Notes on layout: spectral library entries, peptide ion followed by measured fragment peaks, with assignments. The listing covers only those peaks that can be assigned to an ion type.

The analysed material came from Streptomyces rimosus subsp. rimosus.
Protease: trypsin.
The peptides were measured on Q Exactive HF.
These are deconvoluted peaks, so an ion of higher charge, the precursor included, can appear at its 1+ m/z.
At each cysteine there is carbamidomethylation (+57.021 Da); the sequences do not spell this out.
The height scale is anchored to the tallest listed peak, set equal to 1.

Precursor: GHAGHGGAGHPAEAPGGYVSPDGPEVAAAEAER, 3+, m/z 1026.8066
BEGIN PEAKS
MZ=212.104|INT=0.03 "internal PGG"
MZ=213.087|INT=0.03 "internal PD"
MZ=266.125|INT=0.05 "b3"
MZ=298.139|INT=0.04 "internal PAE"
MZ=369.179|INT=0.04 "internal PAEA"
MZ=420.190|INT=0.03 "b10^2+"
MZ=460.208|INT=0.05 "b5"
MZ=474.237|INT=0.05 "internal PGGYV"
MZ=517.228|INT=0.03 "b6"
MZ=561.272|INT=0.03 "internal PGGYVS"
MZ=575.280|INT=0.05 "y5"
MZ=595.270|INT=0.02 "b14-H2O^2+"
MZ=645.292|INT=0.03 "b8"
MZ=646.314|INT=0.08 "y6"
MZ=702.310|INT=0.03 "b9"
MZ=717.357|INT=0.14 "y7"
MZ=811.374|INT=0.07 "a10"
MZ=816.427|INT=0.08 "y8"
MZ=839.367|INT=0.35 "b10"
MZ=945.464|INT=0.03 "y9"
MZ=979.466|INT=0.03 "a12"
MZ=990.452|INT=0.05 "b22^2+"
MZ=1007.464|INT=0.11 "b12"
MZ=1021.141|INT=0.02 "precursor-NH3^3+"
MZ=1042.516|INT=0.12 "y10"
MZ=1099.541|INT=0.54 "y11"
MZ=1136.503|INT=0.38 "b13"
MZ=1179.542|INT=0.04 "a14"
MZ=1207.540|INT=0.72 "b14"
MZ=1214.573|INT=0.10 "y12"
MZ=1293.608|INT=0.03 "y13-H2O"
MZ=1311.621|INT=1.00 "y13"
MZ=1380.642|INT=0.02 "y14-H2O"
MZ=1398.656|INT=0.64 "y14"
MZ=1400.642|INT=0.06 "b17-H2O"
MZ=1418.633|INT=0.12 "b17"
MZ=1497.716|INT=0.16 "y15"
MZ=1553.703|INT=0.15 "a18"
MZ=1581.700|INT=0.34 "b18"
MZ=1660.763|INT=0.03 "y16"
MZ=1680.770|INT=0.26 "b19"
MZ=1749.790|INT=0.16 "b20-H2O"
MZ=1767.801|INT=0.20 "b20"
MZ=1871.878|INT=0.46 "y19"
MZ=2240.042|INT=0.03 "y23"
MZ=2884.356|INT=0.06 "y31"
END PEAKS
Conf.: 99%

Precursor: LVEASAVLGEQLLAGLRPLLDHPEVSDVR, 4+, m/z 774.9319
BEGIN PEAKS
MZ=213.160|INT=0.19 "b2"
MZ=229.119|INT=0.04 "internal VE"
MZ=258.145|INT=0.07 "internal SAV"
MZ=274.188|INT=0.59 "y2"
MZ=300.155|INT=0.05 "internal VEA"
MZ=315.131|INT=0.05 "internal GEQ"
MZ=329.183|INT=0.04 "internal ASAV"
MZ=342.202|INT=0.09 "b3"
MZ=359.155|INT=0.05 "internal EASA"
MZ=413.245|INT=0.04 "b4"
MZ=428.213|INT=0.05 "internal LGEQ"
MZ=482.261|INT=0.04 "b5-H2O"
MZ=528.229|INT=0.03 "internal PEVSD"
MZ=553.299|INT=0.05 "b6-H2O"
MZ=571.311|INT=0.06 "b6"
MZ=575.317|INT=0.04 "y5"
MZ=670.377|INT=0.03 "b7"
MZ=801.412|INT=0.26 "y7"
MZ=938.467|INT=0.24 "y8"
MZ=1214.177|INT=0.17 "y22^2+"
MZ=1261.656|INT=0.04 "y11-H2O"
MZ=1376.779|INT=0.15 "b14-H2O"
MZ=1702.924|INT=0.18 "y15"
MZ=1773.964|INT=0.29 "y16"
MZ=1887.047|INT=0.32 "y17"
MZ=2000.133|INT=0.21 "y18"
MZ=2128.192|INT=0.22 "y19"
MZ=2257.236|INT=0.17 "y20"
MZ=2297.237|INT=0.05 "y21-NH3"
MZ=2314.254|INT=1.00 "y21"
MZ=2410.305|INT=0.05 "y22-NH3"
MZ=2427.334|INT=0.60 "y22"
MZ=2526.404|INT=0.18 "y23"
MZ=2684.471|INT=0.04 "y25"
END PEAKS
Conf.: 99%

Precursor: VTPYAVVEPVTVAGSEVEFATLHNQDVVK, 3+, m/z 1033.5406
BEGIN PEAKS
MZ=216.099|INT=0.07 "internal AGS"
MZ=233.129|INT=0.21 "internal PY-CO"
MZ=261.124|INT=0.28 "internal PY"
MZ=280.167|INT=0.14 "b3-H2O"
MZ=298.177|INT=0.13 "b3"
MZ=315.167|INT=0.10 "internal VAGS"
MZ=332.162|INT=0.61 "internal PYA"
MZ=397.247|INT=0.06 "internal PVTV"
MZ=431.230|INT=0.41 "internal PYAV"
MZ=468.283|INT=0.07 "internal PVTVA"
MZ=514.268|INT=0.09 "b5-H2O"
MZ=530.298|INT=0.18 "internal PYAVV"
MZ=532.278|INT=0.19 "b5"
MZ=613.336|INT=0.10 "b6-H2O"
MZ=631.348|INT=0.18 "b6"
MZ=659.342|INT=0.17 "internal PYAVVE"
MZ=702.382|INT=0.13 "y6"
MZ=839.439|INT=0.35 "y7"
MZ=952.521|INT=0.09 "y8"
MZ=1053.572|INT=0.18 "y9"
MZ=1124.607|INT=0.17 "y10"
MZ=1271.678|INT=0.25 "y11"
MZ=1377.681|INT=0.08 "b26^2+"
MZ=1383.700|INT=0.06 "y12-NH3"
MZ=1400.716|INT=0.32 "y12"
MZ=1499.785|INT=0.20 "y13"
MZ=1628.830|INT=0.12 "y14"
MZ=1715.858|INT=0.16 "y15"
MZ=1772.886|INT=0.48 "y16"
MZ=1825.911|INT=0.06 "y17-H2O"
MZ=1843.922|INT=0.66 "y17"
MZ=1942.987|INT=0.20 "y18"
MZ=2044.040|INT=0.18 "y19"
MZ=2222.144|INT=0.15 "y21-H2O"
MZ=2240.161|INT=1.00 "y21"
MZ=2351.194|INT=0.20 "y22-H2O"
MZ=2369.201|INT=0.25 "y22"
MZ=2468.271|INT=0.22 "y23"
MZ=2567.342|INT=0.07 "y24"
MZ=2638.386|INT=0.06 "y25"
END PEAKS
Conf.: 99%

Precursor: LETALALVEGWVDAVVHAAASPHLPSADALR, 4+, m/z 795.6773
BEGIN PEAKS
MZ=229.120|INT=0.09 "internal VE"
MZ=243.135|INT=0.27 "b2"
MZ=256.166|INT=0.06 "internal ALA"
MZ=284.197|INT=0.05 "internal ALV"
MZ=286.140|INT=0.12 "internal VEG"
MZ=286.177|INT=0.12 "internal TAL"
MZ=298.213|INT=0.08 "internal LAL"
MZ=300.156|INT=0.06 "internal DAL"
MZ=326.172|INT=0.10 "b3-H2O"
MZ=344.183|INT=0.10 "b3"
MZ=357.214|INT=0.10 "internal TALA"
MZ=359.242|INT=0.11 "y3"
MZ=371.192|INT=0.08 "internal ADAL"
MZ=373.148|INT=0.04 "internal EGW"
MZ=385.209|INT=0.06 "internal VDAV"
MZ=397.211|INT=0.12 "b4-H2O"
MZ=415.220|INT=0.08 "b4"
MZ=510.295|INT=0.04 "b5-H2O"
MZ=538.801|INT=0.05 "y10^2+"
MZ=581.331|INT=0.09 "b6-H2O"
MZ=599.339|INT=0.10 "b6"
MZ=614.330|INT=0.08 "y6-H2O"
MZ=653.354|INT=0.05 "y13^2+"
MZ=666.359|INT=0.05 "y20^3+"
MZ=688.874|INT=0.05 "y14^2+"
MZ=728.383|INT=0.06 "y21^3+"
MZ=729.390|INT=1.00 "y7"
MZ=842.480|INT=0.11 "y8"
MZ=979.534|INT=0.05 "y9"
MZ=1076.582|INT=0.33 "y10"
MZ=1092.071|INT=0.07 "y21^2+"
MZ=1163.618|INT=0.20 "y11"
MZ=1234.666|INT=0.16 "y12"
MZ=1305.695|INT=0.24 "y13"
MZ=1376.741|INT=0.15 "y14"
MZ=1513.794|INT=0.51 "y15"
MZ=1612.858|INT=0.28 "y16"
MZ=1711.928|INT=0.12 "y17"
MZ=1782.970|INT=0.18 "y18"
MZ=1897.992|INT=0.59 "y19"
MZ=1997.061|INT=0.43 "y20"
MZ=2183.156|INT=0.09 "y21"
MZ=2240.160|INT=0.43 "y22"
MZ=2369.195|INT=0.38 "y23"
END PEAKS
Conf.: 99%

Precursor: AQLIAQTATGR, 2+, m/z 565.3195
BEGIN PEAKS
MZ=84.045|INT=0.07 "imm. Q-NH3"
MZ=86.097|INT=0.37 "imm. L/I"
MZ=101.072|INT=0.08 "imm. Q"
MZ=112.087|INT=0.04 "imm. R-NH3"
MZ=158.092|INT=0.04 "y1-NH3"
MZ=175.119|INT=0.25 "y1"
MZ=183.077|INT=0.22 "b2-NH3"
MZ=199.181|INT=0.07 "internal LI-CO"
MZ=200.103|INT=1.00 "b2"
MZ=227.175|INT=0.04 "internal LI"
MZ=296.163|INT=0.05 "b3-NH3"
MZ=313.188|INT=0.40 "b3"
MZ=404.227|INT=0.05 "y4"
MZ=505.275|INT=0.15 "y5"
MZ=633.333|INT=0.20 "y6"
MZ=704.369|INT=0.73 "y7"
MZ=817.454|INT=0.49 "y8"
MZ=930.539|INT=0.46 "y9"
END PEAKS
Conf.: 99%